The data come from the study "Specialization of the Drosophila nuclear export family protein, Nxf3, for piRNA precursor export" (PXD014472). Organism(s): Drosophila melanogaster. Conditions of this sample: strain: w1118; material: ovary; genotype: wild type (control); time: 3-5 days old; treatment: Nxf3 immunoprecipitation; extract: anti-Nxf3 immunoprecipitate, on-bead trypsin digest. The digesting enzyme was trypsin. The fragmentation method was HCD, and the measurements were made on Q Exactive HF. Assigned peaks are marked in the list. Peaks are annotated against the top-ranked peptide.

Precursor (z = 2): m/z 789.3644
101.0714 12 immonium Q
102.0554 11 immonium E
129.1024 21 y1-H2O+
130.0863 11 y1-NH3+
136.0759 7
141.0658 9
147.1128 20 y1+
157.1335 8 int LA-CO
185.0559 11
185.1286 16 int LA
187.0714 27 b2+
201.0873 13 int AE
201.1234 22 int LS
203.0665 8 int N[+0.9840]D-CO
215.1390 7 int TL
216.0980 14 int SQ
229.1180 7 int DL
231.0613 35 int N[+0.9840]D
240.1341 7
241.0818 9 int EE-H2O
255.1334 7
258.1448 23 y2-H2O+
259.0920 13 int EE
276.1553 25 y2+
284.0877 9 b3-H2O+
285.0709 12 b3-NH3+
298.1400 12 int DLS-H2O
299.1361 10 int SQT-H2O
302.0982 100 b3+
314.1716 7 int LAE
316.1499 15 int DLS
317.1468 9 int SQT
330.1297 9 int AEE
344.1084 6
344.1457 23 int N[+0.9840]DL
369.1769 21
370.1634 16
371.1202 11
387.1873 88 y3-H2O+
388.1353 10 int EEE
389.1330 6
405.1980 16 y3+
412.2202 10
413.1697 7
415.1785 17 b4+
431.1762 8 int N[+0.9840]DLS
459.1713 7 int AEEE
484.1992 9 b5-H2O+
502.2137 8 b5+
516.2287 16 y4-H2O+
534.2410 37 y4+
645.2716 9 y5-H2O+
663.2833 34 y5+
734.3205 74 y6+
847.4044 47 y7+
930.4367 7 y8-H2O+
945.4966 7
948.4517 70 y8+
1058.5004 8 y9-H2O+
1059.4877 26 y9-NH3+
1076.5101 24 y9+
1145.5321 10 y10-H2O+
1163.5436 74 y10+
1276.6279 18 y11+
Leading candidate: AN[+0.9840]DLSQTLAEEEEK 95%
Modified residues: deamidation on N2 | Elemental formula: C64H104N16O30 | Calculated monoisotopic mass: 1576.7104 Da | Precursor mass error: +2.4 ppm | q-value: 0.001